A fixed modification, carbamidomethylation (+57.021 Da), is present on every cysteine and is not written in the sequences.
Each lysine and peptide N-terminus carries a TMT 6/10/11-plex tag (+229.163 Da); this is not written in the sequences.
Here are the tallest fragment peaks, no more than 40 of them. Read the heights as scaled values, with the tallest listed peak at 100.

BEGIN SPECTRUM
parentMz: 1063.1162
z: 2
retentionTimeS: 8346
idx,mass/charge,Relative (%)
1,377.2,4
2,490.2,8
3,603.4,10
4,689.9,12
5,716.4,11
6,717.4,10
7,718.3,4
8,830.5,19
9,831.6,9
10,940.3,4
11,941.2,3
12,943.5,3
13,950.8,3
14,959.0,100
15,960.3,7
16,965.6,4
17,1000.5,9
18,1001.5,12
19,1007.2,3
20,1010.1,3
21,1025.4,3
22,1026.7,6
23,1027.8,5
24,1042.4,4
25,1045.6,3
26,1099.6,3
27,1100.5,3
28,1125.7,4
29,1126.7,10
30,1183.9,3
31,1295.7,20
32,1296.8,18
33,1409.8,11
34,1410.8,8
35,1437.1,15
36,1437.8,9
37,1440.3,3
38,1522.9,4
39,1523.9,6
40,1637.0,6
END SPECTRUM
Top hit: FIILNPVVGPEPVTGSTR
Certainty: 99%
Formula: C95[13C]4H162N23[15N]O27; Precursor mass error: +1.5 ppm; Cleavages seen: 9 of 17; Species: Paratrimastix pyriformis; Precursor neutral mass: 2124.218 Da; Stretches of unproven order: P6-V7, P10-E11, P12-R18
Marked peaks: 717.4 y7 | 943.5 y9 +PE | 1000.5 y10 +G | 1099.6 y11 +V | 1295.7 y13 +PV | 1409.8 y14 +N | 1522.9 y15 +L | 377.2 b1 +F | 490.2 b2 +I | 603.4 b3 +I | 716.4 b4 +L | 830.5 b5 +N | 1026.7 b7 +PV | 1125.7 b8 +V | 718.3 y7 13C | 831.6 b5 13C | 1100.5 y11 13C | 1296.8 y13 13C | 1410.8 y14 13C

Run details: This one is from Paratrimastix pyriformis. Experimental condition: material: cells; tmt channels: differential centrifugation subcellular fractions (LOPIT). Cleaved with trypsin. Spectra were acquired by CID fragmentation; the instrument was Orbitrap Fusion. Fragment masses are of low resolution, good to about 0.5 m/z.